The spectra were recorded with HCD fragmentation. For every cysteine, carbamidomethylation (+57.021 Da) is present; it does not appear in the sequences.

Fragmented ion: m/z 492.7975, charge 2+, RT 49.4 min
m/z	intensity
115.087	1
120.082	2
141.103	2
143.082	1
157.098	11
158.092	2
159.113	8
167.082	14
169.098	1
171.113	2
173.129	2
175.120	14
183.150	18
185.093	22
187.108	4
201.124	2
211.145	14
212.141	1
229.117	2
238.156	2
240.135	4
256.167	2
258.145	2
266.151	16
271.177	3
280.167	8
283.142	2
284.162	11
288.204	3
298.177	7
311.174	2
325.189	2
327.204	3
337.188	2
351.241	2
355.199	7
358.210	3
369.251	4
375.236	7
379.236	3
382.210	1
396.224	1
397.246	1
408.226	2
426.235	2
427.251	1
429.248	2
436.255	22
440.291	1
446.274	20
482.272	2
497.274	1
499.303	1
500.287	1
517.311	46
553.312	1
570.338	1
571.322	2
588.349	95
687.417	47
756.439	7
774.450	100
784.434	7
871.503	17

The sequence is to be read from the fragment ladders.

The precursor has m/z 492.7975 and charge 2+, which gives a neutral mass of 983.580 Da.

From the C-terminus, the y series, with water plus one proton (19.018) as its origin:
y1 175.120: +156.102 = R
y2 288.204: +113.084 = L/I
y3 375.236: +87.032 = S
y4 446.274: +71.038 = A
y5 517.311: +71.037 = A
y6 588.349: +71.038 = A
y7 687.417: +99.068 = V
y8 774.450: +87.033 = S
y9 871.503: +97.053 = P
Going from the last y ion to the whole peptide (MH+): 113.08 = L/I

b series (read from the N-terminus; start 1.007, a proton):
b2 211.145: +210.138 = possibly L/I + P (order not shown)
b3 298.177: +87.032 = S
b4 397.246: +99.069 = V

The matching sequence is LPSVAAASIR, which has a calculated mass of 983.576 Da. The ladders do not distinguish L from I.

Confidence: confident, 99%
Explained peaks: 175.120 y1 | 288.204 y2 | 375.236 y3 | 446.274 y4 | 517.311 y5 | 588.349 y6 | 687.417 y7 | 774.450 y8 | 871.503 y9 | 436.255 y9++ | 211.145 b2 | 298.177 b3 | 397.246 b4 | 158.092 y1-NH3 | 271.177 y2-NH3 | 358.210 y3-NH3 | 429.248 y4-NH3 | 499.303 y5-H2O | 500.287 y5-NH3 | 570.338 y6-H2O | 571.322 y6-NH3 | 756.439 y8-H2O | 427.251 y9-H2O++ | 280.167 b3-H2O | 379.236 b4-H2O | 183.150 a2 | 369.251 a4 | 115.087 int(AA-CO) | 143.082 int(AA) | 157.098 int(PS-CO) | 159.113 int(SV-CO) | 167.082 int(PS-H2O) | 169.098 int(SV-H2O) | 171.113 int(VA) | 173.129 int(SI-CO) | 185.093 int(PS) | 187.108 int(SV) | 201.124 int(SI) | 240.135 int(SVA-H2O) | 258.145 int(SVA) | 266.151 int(PSV-H2O) | 284.162 int(PSV) | 355.199 int(PSVA) | 426.235 int(PSVAA) | 497.274 int(PSVAAA)